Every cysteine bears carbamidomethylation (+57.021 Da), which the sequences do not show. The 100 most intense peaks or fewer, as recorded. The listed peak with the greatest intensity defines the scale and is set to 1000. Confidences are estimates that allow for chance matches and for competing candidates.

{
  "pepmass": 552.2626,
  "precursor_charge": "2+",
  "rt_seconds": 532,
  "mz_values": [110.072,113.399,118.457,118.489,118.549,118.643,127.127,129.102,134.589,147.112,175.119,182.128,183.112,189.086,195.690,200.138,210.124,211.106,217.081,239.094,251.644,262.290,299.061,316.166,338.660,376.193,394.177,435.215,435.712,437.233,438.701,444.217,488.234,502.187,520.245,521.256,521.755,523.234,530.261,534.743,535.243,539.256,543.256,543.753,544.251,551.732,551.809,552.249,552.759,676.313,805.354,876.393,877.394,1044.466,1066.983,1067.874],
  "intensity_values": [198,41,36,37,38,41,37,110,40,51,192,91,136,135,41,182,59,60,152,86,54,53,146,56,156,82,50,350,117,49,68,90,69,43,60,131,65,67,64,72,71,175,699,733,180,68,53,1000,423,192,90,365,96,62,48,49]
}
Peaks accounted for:
175.119,y1 +R
376.193,y3 +SN
539.256,y4 +Y
676.313,y5 +H
338.660,y5^2
805.354,y6 +E
876.393,y7 +A
438.701,y7^2
488.234,y8^2 +V
394.177,y6-18^2
210.124,b2-18
211.106,b2-17
200.138,a2
543.256,parent-18^2
543.753,parent-17^2
110.072,imm(H)
544.251,parent-17^2+i
877.394,y7+i
Call: QVAEHYSNR (confidence 99%)
Elemental formula: C46H70N16O16
Calculated monoisotopic mass: 1102.5156 Da
Precursor error: -4.5 ppm
Order not fixed by the main ion series: S7-N8

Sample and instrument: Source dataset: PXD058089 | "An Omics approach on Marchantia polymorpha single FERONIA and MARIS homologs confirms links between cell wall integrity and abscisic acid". organism=Marchantia polymorpha. Recorded for this sample: run type: fraction series; material: thallus with rhizoids; pooled conditions: Tak-1, Tak-2, Mpfer-1, Mpmri-1; extract: strong cation exchange fractionation; fraction: SCX fraction 8. Protease used: trypsin. Instrument: Q Exactive Plus, HCD.